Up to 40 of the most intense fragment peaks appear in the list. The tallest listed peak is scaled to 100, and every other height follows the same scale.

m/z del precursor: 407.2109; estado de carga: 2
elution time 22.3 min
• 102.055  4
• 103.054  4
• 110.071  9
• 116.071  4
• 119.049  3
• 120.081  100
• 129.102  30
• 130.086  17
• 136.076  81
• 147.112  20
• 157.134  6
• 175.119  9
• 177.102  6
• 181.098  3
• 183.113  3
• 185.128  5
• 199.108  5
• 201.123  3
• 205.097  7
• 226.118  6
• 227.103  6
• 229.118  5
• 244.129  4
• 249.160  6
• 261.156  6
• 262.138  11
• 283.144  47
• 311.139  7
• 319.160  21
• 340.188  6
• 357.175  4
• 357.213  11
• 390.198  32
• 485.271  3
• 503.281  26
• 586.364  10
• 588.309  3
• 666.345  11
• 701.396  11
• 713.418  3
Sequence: FYIAGDK
P(correct): 99%
Modifications: none | Calculated monoisotopic mass: 812.4069 Da | Error: +0.5 ppm | Bond coverage: 6 of 6 | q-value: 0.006 | Order taken from the database: none
Explained peaks: {"immonium F": 120.081, "y(1)-H2O": 129.102, "y(1)-NH3": 130.086, "immonium Y": 136.076, "y(1)": 147.112, "internal IA-CO": 157.134, "internal IA": 185.128, "y(2)-H2O": 244.129, "y(2)": 262.138, "a(2)": 283.144, "b(2)": 311.139, "y(3)": 319.160, "internal IAGD": 357.175, "y(4)": 390.198, "y(5)-H2O": 485.271, "y(5)": 503.281, "y(6)": 666.345}

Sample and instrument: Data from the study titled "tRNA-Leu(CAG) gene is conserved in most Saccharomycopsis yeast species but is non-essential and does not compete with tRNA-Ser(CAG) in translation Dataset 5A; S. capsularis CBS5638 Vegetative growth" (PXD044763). Sample organism: Saccharomycopsis capsularis. The sample: strain: CBS5638; material: cells; time: 3 days (vegetative growth); medium: YPD agar. Cleaved with trypsin. Fragmentation was carried out by HCD, with Q Exactive as the instrument.